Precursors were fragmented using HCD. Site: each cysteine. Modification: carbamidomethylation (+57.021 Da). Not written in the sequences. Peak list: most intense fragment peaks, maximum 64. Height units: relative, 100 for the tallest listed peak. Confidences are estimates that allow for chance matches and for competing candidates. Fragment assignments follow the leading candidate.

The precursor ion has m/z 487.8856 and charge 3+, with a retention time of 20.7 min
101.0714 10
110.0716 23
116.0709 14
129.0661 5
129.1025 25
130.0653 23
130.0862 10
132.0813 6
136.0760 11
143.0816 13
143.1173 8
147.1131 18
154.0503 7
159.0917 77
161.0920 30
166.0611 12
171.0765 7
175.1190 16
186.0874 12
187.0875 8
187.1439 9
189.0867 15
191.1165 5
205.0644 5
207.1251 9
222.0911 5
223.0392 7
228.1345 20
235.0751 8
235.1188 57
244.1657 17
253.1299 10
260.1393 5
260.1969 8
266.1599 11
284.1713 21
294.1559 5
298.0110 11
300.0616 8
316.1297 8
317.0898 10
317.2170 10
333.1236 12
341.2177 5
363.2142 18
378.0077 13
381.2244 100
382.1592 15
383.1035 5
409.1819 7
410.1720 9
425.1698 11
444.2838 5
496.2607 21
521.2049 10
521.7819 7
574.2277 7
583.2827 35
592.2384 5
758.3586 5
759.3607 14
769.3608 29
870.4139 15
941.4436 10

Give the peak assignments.
147.11 [y1 +K]; 284.17 [y2 +H]; 381.22 [y3 +P]; 191.12 [y3(2+)]; 583.28 [y5 +SD]; 769.36 [y6 +W]; 870.41 [y7 +T]; 941.44 [y8 +A]; 189.09 [b2 +TS]; 521.20 [b5 +M[Oxidation]GQ]; 592.24 [b6 +A]; 129.10 [y1-H2O]; 130.09 [y1-NH3]; 266.16 [y2-H2O]; 363.21 [y3-H2O]; 171.08 [b2-H2O]; 574.23 [b6-H2O]; 161.09 [a2]; 186.09 [GQ internal]; 205.06 [M[Oxidation]G internal]; 207.13 [PH-CO internal]; 235.08 [SM[Oxidation] internal]; 235.12 [PH internal]; 333.12 [M[Oxidation]GQ internal]; 101.07 [imm. Q]; 110.07 [imm. H]; 159.09 [imm. W]

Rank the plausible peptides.
TSM[Oxidation]GQATWSDPHK
Confidence: 99%
Could also be: n/a

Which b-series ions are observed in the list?
b2, b5 and b6.

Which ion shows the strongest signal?
m/z 381.2244 represents y3, namely the last 3 residues (PHK), charge 1+.

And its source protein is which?
L-xylulose reductase (DCXR, Q7Z4W1), residues 184 to 196.

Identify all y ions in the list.
y1, y2, y3, y5, y6, y7 and y8.